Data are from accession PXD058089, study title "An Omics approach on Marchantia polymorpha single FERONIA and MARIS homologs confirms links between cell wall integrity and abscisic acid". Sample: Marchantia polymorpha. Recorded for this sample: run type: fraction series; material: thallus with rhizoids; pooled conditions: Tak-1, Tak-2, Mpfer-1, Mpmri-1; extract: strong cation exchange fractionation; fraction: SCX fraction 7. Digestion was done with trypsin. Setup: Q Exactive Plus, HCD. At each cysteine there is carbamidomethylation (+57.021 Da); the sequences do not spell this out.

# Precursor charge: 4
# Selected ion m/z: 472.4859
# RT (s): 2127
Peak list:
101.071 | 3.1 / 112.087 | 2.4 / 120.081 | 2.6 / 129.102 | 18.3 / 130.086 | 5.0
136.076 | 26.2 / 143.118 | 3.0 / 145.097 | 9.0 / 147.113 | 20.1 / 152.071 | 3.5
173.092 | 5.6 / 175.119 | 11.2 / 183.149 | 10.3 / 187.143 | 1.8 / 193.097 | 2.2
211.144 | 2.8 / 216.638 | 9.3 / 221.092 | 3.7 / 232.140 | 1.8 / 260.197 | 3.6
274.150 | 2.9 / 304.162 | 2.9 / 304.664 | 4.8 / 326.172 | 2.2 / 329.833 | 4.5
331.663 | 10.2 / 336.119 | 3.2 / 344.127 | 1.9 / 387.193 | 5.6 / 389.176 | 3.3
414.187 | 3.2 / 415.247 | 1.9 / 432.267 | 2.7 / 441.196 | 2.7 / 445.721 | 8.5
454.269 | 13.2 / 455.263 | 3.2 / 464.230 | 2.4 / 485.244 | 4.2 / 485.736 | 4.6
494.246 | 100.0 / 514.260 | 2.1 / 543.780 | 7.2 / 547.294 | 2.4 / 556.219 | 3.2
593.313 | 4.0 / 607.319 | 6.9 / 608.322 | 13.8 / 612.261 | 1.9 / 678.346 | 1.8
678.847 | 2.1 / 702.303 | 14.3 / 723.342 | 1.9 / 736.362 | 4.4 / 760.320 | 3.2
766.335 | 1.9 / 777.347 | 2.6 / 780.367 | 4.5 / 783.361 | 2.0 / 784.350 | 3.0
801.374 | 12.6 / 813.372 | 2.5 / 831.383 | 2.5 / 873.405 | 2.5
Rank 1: TADKDGNVVPLDDDTRR
Assignment confidence: near certain, 99%
Modified residues: none
Molecular formula: C76H127N25O31
Monoisotopic mass: 1885.9130 Da
Precursor mass error: +0.8 ppm
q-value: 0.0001
Explained peaks: 112.087 (R-NH3 immonium), 145.097 (a2), 173.092 (b2), 175.119 (y1), 183.149 (internal PL-CO), 211.144 (internal PL), 216.638 (y3++), 274.150 (y4++), 326.172 (internal PLD), 329.833 (y8+++), 331.663 (y5++), 389.176 (y6++), 432.267 (y3), 441.196 (internal PLDD), 445.721 (y7++), 485.244 (y8-H2O++), 485.736 (y8-NH3++), 494.246 (y8++), 543.780 (y9++), 547.294 (y4), 593.313 (y10++), 678.847 (y12++), 702.303 (b7), 736.362 (y13++), 760.320 (y6-NH3), 777.347 (y6), 783.361 (b8-H2O), 784.350 (b8-NH3), 801.374 (b8), 873.405 (y7-NH3)